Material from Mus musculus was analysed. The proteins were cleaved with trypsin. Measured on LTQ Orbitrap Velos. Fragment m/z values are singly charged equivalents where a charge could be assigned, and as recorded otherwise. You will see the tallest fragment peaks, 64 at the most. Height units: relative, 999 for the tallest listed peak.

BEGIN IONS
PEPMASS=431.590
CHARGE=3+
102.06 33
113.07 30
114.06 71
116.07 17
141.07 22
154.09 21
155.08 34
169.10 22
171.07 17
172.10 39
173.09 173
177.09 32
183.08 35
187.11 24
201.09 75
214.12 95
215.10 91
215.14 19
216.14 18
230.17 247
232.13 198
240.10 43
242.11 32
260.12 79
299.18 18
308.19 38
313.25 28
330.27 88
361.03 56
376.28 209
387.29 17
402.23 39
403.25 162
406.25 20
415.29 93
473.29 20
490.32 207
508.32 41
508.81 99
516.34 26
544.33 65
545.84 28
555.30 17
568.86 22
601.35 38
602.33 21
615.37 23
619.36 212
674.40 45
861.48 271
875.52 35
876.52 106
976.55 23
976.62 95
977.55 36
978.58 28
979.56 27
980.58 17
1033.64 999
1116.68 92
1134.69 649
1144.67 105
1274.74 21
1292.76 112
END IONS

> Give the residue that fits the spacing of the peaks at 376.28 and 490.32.
Measured gap 114.04 versus residue mass 114.04: a match to asparagine (N).

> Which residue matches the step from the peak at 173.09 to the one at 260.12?
The residue matching the gap of 87.03 is serine (S), residue mass 87.03.

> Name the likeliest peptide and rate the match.
ATSDK(tmt)ANK(tmt), 0.90

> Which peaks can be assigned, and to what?
376.28 = y1, 490.32 = y2, 1033.64 = y5, 173.09 = b2, 260.12 = b3, 402.23 = b6²⁺, 473.29 = y2-NH3, 544.33 = y3-NH3, 508.32 = y5-H2O²⁺, 508.81 = y5-NH3²⁺, 155.08 = b2-H2O, 242.11 = b3-H2O, 232.13 = a3, 1292.76 = precursor, 230.17 = intact tag

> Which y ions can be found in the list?
y1, y2 and y5.

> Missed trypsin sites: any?
Total missed: 1 (after K5).

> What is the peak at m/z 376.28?
The ion at m/z 376.28 is y1, corresponding to the last residue (K), charge 1+.